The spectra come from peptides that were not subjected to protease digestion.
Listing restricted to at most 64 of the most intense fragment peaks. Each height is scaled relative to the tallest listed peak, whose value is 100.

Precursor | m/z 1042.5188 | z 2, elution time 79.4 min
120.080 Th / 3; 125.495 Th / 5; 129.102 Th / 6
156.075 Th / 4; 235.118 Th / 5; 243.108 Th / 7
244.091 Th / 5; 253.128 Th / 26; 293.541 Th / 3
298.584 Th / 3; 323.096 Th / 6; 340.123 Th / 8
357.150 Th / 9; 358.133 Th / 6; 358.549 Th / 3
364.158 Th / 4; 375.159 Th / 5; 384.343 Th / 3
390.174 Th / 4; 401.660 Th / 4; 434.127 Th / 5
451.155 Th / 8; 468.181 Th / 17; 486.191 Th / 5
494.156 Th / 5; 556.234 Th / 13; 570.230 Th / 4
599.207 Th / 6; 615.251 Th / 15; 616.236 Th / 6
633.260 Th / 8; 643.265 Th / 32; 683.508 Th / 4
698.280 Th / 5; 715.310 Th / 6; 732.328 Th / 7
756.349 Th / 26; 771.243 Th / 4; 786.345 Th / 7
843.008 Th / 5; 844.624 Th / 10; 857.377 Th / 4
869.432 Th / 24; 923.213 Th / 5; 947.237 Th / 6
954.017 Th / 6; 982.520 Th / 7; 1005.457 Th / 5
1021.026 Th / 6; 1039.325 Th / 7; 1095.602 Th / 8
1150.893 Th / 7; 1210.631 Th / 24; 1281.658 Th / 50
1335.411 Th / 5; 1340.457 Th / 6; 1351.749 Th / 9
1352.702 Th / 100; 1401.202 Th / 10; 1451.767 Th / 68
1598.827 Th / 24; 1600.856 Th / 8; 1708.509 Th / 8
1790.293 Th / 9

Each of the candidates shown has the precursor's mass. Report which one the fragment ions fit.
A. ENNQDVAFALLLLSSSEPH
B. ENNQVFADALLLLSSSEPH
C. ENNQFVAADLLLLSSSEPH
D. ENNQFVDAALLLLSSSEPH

The peptide is ENNQFVAADLLLLSSSEPH (C). Ion matches (b and y): 12 for A, 15 for B, 18 for C and 16 for D.

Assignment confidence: 0.99
Explained peaks: y(1) (156.08), y(2) (253.13), y(5) (556.23), y(6) (643.27), y(7) (756.35), y(8) (869.43), y(9) (982.52), y(10) (1095.60), y(11) (1210.63), y(12) (1281.66), y(13) (1352.70), y(14) (1451.77), y(15) (1598.83), b(2) (244.09), b(3) (358.13), b(4) (486.19), b(5) (633.26), b(6) (732.33), y(2)-H2O (235.12), y(3)-H2O (364.16), b(3)-H2O (340.12), b(4)-H2O (468.18), b(5)-H2O (615.25), b(5)-NH3 (616.24), b(6)-NH3 (715.31), b(7)-NH3 (786.35), b(8)-NH3 (857.38), NQ internal (243.11), NNQ internal (357.15), NQF internal (390.17), imm. F (120.08)